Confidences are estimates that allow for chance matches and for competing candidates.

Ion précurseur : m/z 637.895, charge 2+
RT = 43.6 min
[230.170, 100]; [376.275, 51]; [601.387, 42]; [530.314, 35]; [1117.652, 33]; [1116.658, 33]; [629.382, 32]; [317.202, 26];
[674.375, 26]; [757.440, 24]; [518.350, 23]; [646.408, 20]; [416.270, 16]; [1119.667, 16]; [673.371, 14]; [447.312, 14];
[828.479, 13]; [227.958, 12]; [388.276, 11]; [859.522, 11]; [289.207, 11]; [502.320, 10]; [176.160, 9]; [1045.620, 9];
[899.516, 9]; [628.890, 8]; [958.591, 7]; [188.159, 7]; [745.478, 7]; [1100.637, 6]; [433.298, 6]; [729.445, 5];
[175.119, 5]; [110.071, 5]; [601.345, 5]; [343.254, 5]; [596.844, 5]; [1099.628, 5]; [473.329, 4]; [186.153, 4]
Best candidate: [TMT6plex]-SVNVQAAK[TMT6plex] 99%
Modifications: a TMT 6/10/11-plex tag on the N-terminus and a TMT 6/10/11-plex tag on K8
Intensity explained: 69%
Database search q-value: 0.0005
Peak labels:
- intact tag, 230.170
- a1, 289.207
- b1, 317.202
- y1, 376.275
- a2, 388.276
- b2, 416.270
- y2, 447.312
- a3, 502.320
- y3, 518.350
- b3, 530.314
- a4, 601.387
- p-H2O++, 628.890
- b4, 629.382
- y4, 646.408
- a5, 729.445
- y5, 745.478
- b5, 757.440
- b6, 828.479
- y6, 859.522
- b7, 899.516
- y7, 958.591

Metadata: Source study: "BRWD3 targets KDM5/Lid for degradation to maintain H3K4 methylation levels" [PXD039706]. Species of origin: Drosophila melanogaster. Enzyme: trypsin. Mass spectrometer: Orbitrap Fusion. Fragmentation method: HCD.